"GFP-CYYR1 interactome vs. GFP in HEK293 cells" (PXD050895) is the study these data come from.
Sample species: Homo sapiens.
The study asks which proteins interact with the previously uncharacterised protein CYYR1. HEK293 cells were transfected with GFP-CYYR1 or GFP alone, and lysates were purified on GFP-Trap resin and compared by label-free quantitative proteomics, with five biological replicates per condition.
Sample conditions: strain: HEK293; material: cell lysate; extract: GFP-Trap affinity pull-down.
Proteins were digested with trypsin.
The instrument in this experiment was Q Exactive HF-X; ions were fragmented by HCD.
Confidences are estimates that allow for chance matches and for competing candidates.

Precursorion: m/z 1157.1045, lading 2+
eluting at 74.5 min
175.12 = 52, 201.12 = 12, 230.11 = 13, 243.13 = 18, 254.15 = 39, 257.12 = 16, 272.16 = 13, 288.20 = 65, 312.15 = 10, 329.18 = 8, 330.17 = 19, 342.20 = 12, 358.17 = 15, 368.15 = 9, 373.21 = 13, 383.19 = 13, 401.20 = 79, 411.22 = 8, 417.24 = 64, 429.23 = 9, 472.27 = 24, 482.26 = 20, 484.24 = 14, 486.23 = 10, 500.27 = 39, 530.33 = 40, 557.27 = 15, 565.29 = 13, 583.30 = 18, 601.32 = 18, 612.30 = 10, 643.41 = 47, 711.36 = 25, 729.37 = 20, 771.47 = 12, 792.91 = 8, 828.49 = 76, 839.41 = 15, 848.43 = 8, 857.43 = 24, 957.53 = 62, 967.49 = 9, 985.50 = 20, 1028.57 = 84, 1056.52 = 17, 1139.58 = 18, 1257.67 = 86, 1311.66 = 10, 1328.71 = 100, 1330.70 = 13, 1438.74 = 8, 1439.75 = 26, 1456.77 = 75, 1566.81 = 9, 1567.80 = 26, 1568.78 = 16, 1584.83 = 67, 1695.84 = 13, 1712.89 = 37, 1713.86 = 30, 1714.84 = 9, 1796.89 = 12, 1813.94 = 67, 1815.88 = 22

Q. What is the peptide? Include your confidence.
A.
* ASLEVTQQQATQAEGQLLELR 99%

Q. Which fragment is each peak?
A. y1 (175.12) | internal SL (201.12) | internal TQ (230.11) | internal LE (243.13) | b3-H2O (254.15) | internal QQ (257.12) | b3 (272.16) | y2 (288.20) | internal SLE-H2O (312.15) | internal VTQ (329.18) | internal SLE (330.17) | internal LEV (342.20) | internal TQQ (358.17) | a4 (373.21) | b4-H2O (383.19) | b4 (401.20) | y3 (417.24) | internal SLEV (429.23) | a5 (472.27) | b5-H2O (482.26) | internal TQQQ (486.23) | b5 (500.27) | y4 (530.33) | b6-H2O (583.30) | b6 (601.32) | y5 (643.41) | b7-H2O (711.36) | b7 (729.37) | y6 (771.47) | y7 (828.49) | b8-H2O (839.41) | y15-NH3++ (848.43) | b8 (857.43) | y8 (957.53) | b9-H2O (967.49) | b9 (985.50) | y9 (1028.57) | b10 (1056.52) | y11 (1257.67) | y12 (1328.71) | y13-H2O (1438.74) | y13-NH3 (1439.75) | y13 (1456.77) | y14-H2O (1566.81) | y14-NH3 (1567.80) | y14 (1584.83) | y15-NH3 (1695.84) | y15 (1712.89) | y16-NH3 (1796.89) | y16 (1813.94)

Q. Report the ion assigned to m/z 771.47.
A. Identity of m/z 771.47: y6 - the last 6 residues (QLLELR), charge 1+.

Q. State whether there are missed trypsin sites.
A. No missed cleavages.

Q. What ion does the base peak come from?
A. The peak at m/z 1328.71 belongs to y12, i.e. the last 12 residues (ATQAEGQLLELR), charge 1+.